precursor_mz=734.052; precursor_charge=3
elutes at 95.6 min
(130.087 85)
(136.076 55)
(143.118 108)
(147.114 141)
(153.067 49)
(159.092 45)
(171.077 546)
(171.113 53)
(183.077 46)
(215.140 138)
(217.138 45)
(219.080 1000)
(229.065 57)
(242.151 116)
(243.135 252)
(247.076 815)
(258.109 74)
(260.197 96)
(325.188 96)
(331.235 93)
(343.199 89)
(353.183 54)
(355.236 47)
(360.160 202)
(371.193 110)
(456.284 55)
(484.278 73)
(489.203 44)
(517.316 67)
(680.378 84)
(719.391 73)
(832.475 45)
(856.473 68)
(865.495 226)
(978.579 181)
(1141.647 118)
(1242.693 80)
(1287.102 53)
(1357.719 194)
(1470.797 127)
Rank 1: DMLEAGILDTYLGKYWAIK 99%
Explained intensity: 79%; Protein match: T-complex protein 1 subunit theta (CCT8, P50990); Location: 491-509; Taxon: Homo sapiens; Precursor neutral mass: 2199.134 Da; Residues the ladder does not order: D1-M2, A5-I7, G13-K14
What each peak is:
(130.087 85) [y1-NH3+]
(136.076 55) [Y immonium]
(143.118 108) [internal GI-CO]
(147.114 141) [y1+]
(153.067 49) [n/a]
(159.092 45) [W immonium]
(171.077 546) [n/a]
(171.113 53) [internal GI]
(183.077 46) [n/a]
(215.140 138) [internal LE-CO]
(217.138 45) [n/a]
(219.080 1000) [a2+]
(229.065 57) [b2-H2O+]
(242.151 116) [internal AGI]
(243.135 252) [internal LE]
(247.076 815) [b2+]
(258.109 74) [internal EAG]
(260.197 96) [y2+]
(325.188 96) [n/a]
(331.235 93) [y3+]
(343.199 89) [n/a]
(353.183 54) [n/a]
(355.236 47) [internal AGIL]
(360.160 202) [b3+]
(371.193 110) [internal LEAG]
(456.284 55) [n/a]
(484.278 73) [n/a]
(489.203 44) [b4+]
(517.316 67) [y4+]
(680.378 84) [y5+]
(719.391 73) [n/a]
(832.475 45) [n/a]
(856.473 68) [y15++]
(865.495 226) [y7+]
(978.579 181) [y8+]
(1141.647 118) [y9+]
(1242.693 80) [y10+]
(1287.102 53) [n/a]
(1357.719 194) [y11+]
(1470.797 127) [y12+]

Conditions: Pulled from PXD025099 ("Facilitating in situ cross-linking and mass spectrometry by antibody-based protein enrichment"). Species sampled: Homo sapiens. Recorded for this sample: treatment: no cross-linker; extract: anti-CCT antibody immunoprecipitation. Cleaved with trypsin. MS instrument: Q Exactive HF | fragmentation: HCD.